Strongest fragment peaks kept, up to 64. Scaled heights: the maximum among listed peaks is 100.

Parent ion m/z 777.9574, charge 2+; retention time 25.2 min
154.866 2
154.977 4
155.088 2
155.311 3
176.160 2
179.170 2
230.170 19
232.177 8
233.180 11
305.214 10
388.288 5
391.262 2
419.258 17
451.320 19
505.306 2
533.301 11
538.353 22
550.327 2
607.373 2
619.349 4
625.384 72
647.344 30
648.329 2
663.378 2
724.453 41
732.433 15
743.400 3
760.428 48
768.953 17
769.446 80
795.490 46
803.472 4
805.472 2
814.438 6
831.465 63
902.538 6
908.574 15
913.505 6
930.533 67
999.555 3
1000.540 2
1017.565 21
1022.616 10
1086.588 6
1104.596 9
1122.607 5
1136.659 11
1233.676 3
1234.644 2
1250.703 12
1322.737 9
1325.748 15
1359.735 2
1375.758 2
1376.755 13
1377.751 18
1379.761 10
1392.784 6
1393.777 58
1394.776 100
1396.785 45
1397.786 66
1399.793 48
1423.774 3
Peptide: (+304.21)-NNNLAVSSK(+304.21)
Certainty: very high
Mods: a TMTpro tag on the N-terminus and a TMTpro tag on K9; Molecular formula: C54[13C]14H117N15[15N]4O21; Calculated mass: 1553.9023 Da; Error: -1.3 ppm; Matched intensity: 58%; Cleavages seen: 8 of 8; Precursor neutral mass: 1553.900 Da
Peak identities:
305.214	tag ion
391.262	a1+
419.258	b1+
451.320	y1+
505.306	a2+
533.301	b2+
538.353	y2+
607.373	y3-H2O+
619.349	a3+
625.384	y3+
647.344	b3+
724.453	y4+
732.433	a4+
743.400	b4-NH3+
760.428	b4+
768.953	parent-H2O++
769.446	parent-NH3++
795.490	y5+
803.472	a5+
814.438	b5-NH3+
831.465	b5+
902.538	a6+
908.574	y6+
913.505	b6-NH3+
930.533	b6+
999.555	b7-H2O+
1000.540	b7-NH3+
1017.565	b7+
1022.616	y7+
1086.588	b8-H2O+
1104.596	b8+
1136.659	y8+

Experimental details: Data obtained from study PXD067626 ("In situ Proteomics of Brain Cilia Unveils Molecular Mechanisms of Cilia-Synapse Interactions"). The biological source of the sample is Mus musculus. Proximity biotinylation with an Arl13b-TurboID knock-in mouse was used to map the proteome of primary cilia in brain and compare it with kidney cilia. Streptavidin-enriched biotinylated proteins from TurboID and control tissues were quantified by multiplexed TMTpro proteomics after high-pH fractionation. Experimental condition: extract: streptavidin-enriched biotinylated proteins; fraction: fraction 8. The proteins underwent trypsin digestion. Fragmentation was done with HCD.